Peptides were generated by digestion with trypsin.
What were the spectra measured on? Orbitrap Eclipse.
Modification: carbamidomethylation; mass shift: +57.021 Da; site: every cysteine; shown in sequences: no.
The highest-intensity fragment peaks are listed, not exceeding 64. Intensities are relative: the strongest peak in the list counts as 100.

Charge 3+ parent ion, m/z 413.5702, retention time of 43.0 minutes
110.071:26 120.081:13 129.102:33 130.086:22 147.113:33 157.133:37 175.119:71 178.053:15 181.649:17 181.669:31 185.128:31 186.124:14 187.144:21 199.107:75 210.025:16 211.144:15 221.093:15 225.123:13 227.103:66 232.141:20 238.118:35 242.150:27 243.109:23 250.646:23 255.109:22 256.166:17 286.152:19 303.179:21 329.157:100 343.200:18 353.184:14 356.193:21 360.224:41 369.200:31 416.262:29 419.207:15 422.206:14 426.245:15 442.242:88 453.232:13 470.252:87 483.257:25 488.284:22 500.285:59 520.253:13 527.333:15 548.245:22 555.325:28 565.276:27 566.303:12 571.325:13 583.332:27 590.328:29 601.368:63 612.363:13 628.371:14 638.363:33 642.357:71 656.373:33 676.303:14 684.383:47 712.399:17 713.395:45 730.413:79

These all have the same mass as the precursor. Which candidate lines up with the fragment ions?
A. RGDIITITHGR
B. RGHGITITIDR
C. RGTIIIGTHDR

Choose A, RGDIITITHGR. The b and y ions that match come to 10 for A, 1 for B and 1 for C.

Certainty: 99%
Fragment annotation:
175.119  y1
232.141  y2
369.200  y3
470.252  y4
583.332  y5
684.383  y6
329.157  b3
442.242  b4
555.325  b5
656.373  b6
566.303  y5-NH3
638.363  b6-H2O
527.333  a5
110.071  H immonium
Looks chimeric with: LAAAPLDR, charge 2, m/z 413.74; its peaks: b2 185.128, b3 256.166, y4 500.285, y5 571.325, y6 642.357, y7 713.395